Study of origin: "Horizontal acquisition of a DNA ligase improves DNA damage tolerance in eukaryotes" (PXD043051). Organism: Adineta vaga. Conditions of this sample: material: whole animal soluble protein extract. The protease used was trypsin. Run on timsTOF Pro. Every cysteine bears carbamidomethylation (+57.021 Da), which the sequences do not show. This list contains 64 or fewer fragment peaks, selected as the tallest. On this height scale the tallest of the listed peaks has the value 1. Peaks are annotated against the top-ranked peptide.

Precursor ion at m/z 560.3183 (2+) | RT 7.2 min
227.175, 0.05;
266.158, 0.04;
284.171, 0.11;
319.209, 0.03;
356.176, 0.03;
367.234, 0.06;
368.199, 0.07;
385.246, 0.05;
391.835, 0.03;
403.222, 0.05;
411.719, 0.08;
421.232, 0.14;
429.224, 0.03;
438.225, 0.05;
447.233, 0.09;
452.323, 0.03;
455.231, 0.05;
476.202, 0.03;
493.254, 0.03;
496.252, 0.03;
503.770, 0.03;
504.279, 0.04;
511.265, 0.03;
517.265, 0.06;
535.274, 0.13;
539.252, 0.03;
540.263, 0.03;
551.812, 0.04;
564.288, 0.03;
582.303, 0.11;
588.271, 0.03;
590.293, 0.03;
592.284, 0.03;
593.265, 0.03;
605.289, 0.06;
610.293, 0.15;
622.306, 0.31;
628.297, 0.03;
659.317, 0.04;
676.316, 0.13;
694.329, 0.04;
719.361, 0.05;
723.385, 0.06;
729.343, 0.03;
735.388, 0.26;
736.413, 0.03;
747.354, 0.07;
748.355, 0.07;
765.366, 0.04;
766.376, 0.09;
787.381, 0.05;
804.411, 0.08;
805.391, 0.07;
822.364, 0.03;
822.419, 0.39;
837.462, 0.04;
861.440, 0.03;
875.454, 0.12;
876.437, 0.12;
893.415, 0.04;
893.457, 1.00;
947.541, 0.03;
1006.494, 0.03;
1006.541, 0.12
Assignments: 227.175 (b2), 284.171 (y2), 367.234 (b4-18), 368.199 (y6^2+), 385.246 (b4), 403.222 (y3-18), 411.719 (y7^2+), 421.232 (y3), 438.225 (y8-18^2+), 447.233 (y8^2+), 476.202 (int(SNHH)), 503.770 (y9^2+), 517.265 (y4-18), 535.274 (y4), 622.306 (y5), 735.388 (y6), 804.411 (y7-18), 805.391 (y7-17), 822.419 (y7), 875.454 (y8-18), 876.437 (y8-17), 893.457 (y8), 1006.541 (y9)
Suggested sequence: LLASLSNHHK
Probability: 0.99
Precursor mass error: +2.1 ppm; Share of listed intensity explained: 65%; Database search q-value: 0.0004; Residues the ladder does not order: H9-K10